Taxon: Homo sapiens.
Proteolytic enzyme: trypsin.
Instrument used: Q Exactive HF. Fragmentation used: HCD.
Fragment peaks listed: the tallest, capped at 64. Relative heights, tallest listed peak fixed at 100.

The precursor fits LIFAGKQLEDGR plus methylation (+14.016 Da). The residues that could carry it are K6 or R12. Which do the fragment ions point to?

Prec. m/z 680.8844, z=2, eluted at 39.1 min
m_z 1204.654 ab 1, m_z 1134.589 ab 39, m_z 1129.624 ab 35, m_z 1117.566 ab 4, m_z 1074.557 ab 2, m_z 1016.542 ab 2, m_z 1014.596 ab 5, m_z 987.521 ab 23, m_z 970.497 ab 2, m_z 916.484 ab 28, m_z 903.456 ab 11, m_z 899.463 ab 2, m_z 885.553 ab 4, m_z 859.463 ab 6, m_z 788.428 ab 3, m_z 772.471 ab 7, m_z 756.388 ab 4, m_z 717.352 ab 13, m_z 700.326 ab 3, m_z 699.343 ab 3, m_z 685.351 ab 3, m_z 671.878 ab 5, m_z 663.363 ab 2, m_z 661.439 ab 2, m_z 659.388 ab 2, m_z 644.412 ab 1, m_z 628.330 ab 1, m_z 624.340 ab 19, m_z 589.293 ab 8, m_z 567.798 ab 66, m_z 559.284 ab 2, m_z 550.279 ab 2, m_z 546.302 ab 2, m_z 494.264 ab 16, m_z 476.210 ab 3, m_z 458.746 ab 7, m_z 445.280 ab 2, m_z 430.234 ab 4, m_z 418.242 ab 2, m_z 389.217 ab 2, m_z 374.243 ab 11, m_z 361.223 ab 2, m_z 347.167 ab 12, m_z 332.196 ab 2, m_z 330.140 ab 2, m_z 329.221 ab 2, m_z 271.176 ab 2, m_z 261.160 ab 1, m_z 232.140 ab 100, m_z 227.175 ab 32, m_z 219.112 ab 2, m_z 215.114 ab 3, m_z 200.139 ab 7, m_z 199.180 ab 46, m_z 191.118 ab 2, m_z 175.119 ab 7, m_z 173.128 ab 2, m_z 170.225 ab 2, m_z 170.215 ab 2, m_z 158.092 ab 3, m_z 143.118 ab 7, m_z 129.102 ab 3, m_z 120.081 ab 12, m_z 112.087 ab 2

Modification site K6, peptide LIFAGK(me)QLEDGR. The ions y2 at 232.140, y6 at 717.352 and b10 at 1129.624 fit K6 and not R12.

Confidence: 90%
Explained peaks: 175.119 y1, 232.140 y2, 347.167 y3, 476.210 y4, 589.293 y5, 717.352 y6, 859.463 y7, 430.234 y7++, 916.484 y8, 458.746 y8++, 987.521 y9, 494.264 y9++, 1134.589 y10, 567.798 y10++, 624.340 y11++, 227.175 b2, 374.243 b3, 445.280 b4, 644.412 b6, 772.471 b7, 885.553 b8, 1014.596 b9, 1129.624 b10, 158.092 y1-NH3, 215.114 y2-NH3, 330.140 y3-NH3, 699.343 y6-H2O, 700.326 y6-NH3, 899.463 y8-NH3, 970.497 y9-NH3, 1117.566 y10-NH3, 559.284 y10-NH3++, 199.180 a2, 671.878 p-H2O++, 191.118 internal FA-CO, 200.139 internal GK(me), 219.112 internal FA, 261.160 internal IF, 271.176 internal K(me)Q, 332.196 internal IFA, 389.217 internal IFAG, 418.242 internal FAGK(me), 112.087 R-NH3 immonium, 120.081 F immonium